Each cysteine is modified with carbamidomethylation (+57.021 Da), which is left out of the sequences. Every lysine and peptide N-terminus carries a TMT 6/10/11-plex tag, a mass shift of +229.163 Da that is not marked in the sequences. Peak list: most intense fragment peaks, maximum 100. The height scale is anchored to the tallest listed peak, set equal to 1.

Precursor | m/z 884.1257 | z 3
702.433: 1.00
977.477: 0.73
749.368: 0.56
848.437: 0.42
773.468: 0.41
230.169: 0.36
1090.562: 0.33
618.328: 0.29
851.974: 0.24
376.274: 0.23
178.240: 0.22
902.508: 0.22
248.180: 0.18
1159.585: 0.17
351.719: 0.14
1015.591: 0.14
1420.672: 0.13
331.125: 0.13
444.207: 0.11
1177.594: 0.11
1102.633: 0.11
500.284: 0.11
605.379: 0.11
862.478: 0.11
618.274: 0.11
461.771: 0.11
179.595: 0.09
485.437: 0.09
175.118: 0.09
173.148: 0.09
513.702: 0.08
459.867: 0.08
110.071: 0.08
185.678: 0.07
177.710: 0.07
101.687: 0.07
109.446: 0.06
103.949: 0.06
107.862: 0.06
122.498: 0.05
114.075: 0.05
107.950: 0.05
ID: SETAMVELSQDQSLEAPTQK
Probability correct: 0.99
Close rivals: none found
Elemental formula: C106[13C]8H190N26[15N]2O41S
Theoretical neutral mass: 2649.3573 Da
Error: -0.8 ppm
Share of listed intensity explained: 72%
Bond coverage: 14 of 19
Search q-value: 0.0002
Protein match: Histone deacetylase domain-containing protein (HDAC6, A0ABI7WAT4)
Protein's organism: Felis catus
What each peak is:
mz,ion
702.433,y4
977.477,b7
749.368,b5
848.437,b6
773.468,y5
230.169,cleaved tag
1090.562,b8
618.328,b4
376.274,y1
902.508,y6
1159.585,b9-H2O
351.719,y4++
1015.591,y7
1420.672,b11
331.125,int SQD
444.207,int LSQD
1177.594,b9
1102.633,y8
605.379,y3

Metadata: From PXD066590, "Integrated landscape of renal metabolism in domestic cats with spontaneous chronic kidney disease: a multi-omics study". Taxonomy: Felis catus. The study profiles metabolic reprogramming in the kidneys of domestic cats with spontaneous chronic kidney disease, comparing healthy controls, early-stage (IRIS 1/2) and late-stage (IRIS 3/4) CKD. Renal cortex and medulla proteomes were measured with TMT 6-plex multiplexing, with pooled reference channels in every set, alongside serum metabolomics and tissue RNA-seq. Experimental condition: material: kidney cortex. The digesting enzyme was trypsin. Instrument: Orbitrap Fusion Lumos.